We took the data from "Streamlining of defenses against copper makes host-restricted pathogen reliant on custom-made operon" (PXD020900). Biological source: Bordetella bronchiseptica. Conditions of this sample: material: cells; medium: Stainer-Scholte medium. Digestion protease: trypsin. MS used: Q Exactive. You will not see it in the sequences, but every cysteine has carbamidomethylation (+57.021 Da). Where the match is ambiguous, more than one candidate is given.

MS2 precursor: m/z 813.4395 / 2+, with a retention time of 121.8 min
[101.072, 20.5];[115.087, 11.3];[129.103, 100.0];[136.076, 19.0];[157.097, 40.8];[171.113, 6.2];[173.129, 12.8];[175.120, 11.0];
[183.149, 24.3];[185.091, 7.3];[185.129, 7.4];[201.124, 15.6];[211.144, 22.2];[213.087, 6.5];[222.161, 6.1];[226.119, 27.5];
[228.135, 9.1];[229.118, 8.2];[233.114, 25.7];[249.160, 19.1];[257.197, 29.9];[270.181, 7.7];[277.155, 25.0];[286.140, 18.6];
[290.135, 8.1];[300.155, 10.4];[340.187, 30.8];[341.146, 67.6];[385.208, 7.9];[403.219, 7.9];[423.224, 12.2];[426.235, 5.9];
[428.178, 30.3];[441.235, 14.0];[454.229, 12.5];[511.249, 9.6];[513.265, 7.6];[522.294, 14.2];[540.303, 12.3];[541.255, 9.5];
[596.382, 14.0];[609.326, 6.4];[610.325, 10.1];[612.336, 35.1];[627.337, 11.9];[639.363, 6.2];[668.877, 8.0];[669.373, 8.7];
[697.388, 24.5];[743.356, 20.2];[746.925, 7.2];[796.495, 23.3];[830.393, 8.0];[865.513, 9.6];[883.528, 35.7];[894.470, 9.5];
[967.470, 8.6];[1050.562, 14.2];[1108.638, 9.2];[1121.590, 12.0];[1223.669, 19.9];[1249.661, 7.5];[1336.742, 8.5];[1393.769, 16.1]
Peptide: KKPLETVSPQDLGVD (99%)
Modified residues: none
Molecular formula: C71H120N18O25
Monoisotopic mass: 1624.8672 Da
Mass error: -1.7 ppm
Share of listed intensity explained: 52%
Observed mass: 1624.864 Da
Order not fixed by the main ion series: P3-E5, T6-V7, P9-Q10
Matched peaks: internal-PQD at 341.15 | b8 at 883.53 | b11^2+ at 612.34 | internal-PLE at 340.19 | internal-SPQD at 428.18 | b2 at 257.20 | y2 at 233.11 | b13^2+ at 697.39 | b7 at 796.50 | imm. Q at 101.07 | y7 at 743.36 | b11 at 1223.67 | internal-DLG at 286.14 | b13 at 1393.77 | internal-PLET at 441.24 | b5 at 596.38 | internal-PQDL at 454.23 | internal-PLETV at 540.30 | internal-PLETVS at 627.34 | b8-H2O at 865.51 | internal-PQDLG at 511.25 | b10 at 1108.64 | b12 at 1336.74 | y3 at 290.14 | b12^2+ at 668.88 | y8 at 830.39 | y4 at 403.22 | y4-H2O at 385.21 | internal-LGV at 270.18 | b14^2+ at 746.93